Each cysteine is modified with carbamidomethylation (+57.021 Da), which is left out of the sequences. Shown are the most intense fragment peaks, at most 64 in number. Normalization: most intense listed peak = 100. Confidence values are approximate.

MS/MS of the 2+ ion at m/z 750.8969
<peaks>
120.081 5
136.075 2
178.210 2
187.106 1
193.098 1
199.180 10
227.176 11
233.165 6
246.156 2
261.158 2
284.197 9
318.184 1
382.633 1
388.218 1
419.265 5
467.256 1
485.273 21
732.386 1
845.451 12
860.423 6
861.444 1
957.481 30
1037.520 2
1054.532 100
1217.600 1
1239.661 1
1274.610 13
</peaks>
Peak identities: 136.075 is imm Y | 199.180 is a2 | 227.176 is b2 | 246.156 is y2 | 284.197 is b3 | 860.423 is y7 | 957.481 is y8 | 1054.532 is y9 | 1217.600 is y10 | 1274.610 is y11
Proposed peptide: LLGYPPGWLEEAR
Assignment confidence: almost certain
Modified residues: none; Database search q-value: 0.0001; Precursor neutral mass: 1499.779 Da; Residues the ladder does not order: G7-E11, A12-R13

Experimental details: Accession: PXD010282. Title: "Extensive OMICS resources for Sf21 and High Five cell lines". Species in the dataset: Spodoptera frugiperda and Trichoplusia ni. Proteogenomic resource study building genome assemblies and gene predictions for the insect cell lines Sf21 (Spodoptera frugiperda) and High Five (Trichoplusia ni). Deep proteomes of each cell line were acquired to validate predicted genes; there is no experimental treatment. Peptides were generated by digestion with trypsin. Peaks come from MaxQuant's processed lists, in which most multiply charged fragments are given as 1+.